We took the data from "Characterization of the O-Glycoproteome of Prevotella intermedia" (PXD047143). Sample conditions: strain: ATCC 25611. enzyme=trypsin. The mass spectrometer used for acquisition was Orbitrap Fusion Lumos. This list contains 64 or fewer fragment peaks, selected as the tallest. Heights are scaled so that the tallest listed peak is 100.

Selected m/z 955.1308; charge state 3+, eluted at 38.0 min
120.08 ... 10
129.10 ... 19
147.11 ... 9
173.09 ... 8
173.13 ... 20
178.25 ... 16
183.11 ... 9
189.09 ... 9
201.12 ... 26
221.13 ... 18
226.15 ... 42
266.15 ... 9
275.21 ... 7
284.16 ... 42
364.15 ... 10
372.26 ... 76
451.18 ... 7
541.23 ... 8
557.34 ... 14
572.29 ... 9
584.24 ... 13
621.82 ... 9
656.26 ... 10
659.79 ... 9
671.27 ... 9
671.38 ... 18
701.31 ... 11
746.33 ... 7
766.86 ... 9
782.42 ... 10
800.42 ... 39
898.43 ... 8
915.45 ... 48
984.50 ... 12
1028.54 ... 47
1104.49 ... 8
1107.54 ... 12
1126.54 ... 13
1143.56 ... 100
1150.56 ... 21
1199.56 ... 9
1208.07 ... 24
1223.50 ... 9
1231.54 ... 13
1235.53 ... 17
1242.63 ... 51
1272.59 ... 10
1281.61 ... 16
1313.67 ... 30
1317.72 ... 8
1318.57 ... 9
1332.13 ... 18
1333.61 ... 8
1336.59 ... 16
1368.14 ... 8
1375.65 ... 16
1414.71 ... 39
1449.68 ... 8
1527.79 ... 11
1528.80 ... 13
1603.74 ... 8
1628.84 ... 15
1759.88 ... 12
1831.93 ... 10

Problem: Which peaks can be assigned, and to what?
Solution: 120.08 Imm-F, 129.10 y1-H2O, 147.11 y1, 173.09 int. TA, 173.13 a2, 183.11 b2-H2O, 189.09 int. ST, 201.12 b2, 226.15 int. PK, 275.21 y2, 284.16 b3-H2O, 364.15 int. TFD, 372.26 y3, 451.18 int. STFD, 557.34 y5, 572.29 y10^2, 621.82 y11^2, 659.79 b13-H2O^2, 671.38 y6, 766.86 b15-H2O^2, 782.42 y7-H2O, 800.42 y7, 898.43 y8-NH3, 915.45 y8, 984.50 y18^2, 1028.54 y9, 1104.49 b11, 1126.54 y10-NH3, 1143.56 y10, 1150.56 y22^2, 1199.56 y23-NH3^2, 1208.07 y23^2, 1235.53 b12, 1242.63 y11, 1272.59 y24-H2O^2, 1281.61 y24^2, 1313.67 y12, 1318.57 b13-H2O, 1332.13 y25^2, 1336.59 b13, 1375.65 y26^2, 1414.71 y13, 1449.68 b14, 1527.79 y14, 1528.80 y14 13C, 1603.74 b16-H2O, 1628.84 y15, 1759.88 y16

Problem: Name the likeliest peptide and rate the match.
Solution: ISTFDSGSTHAMTLTAVDLDENGQPKK, probability 99%

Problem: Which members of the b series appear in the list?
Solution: b2, b11, b12, b13 and b14.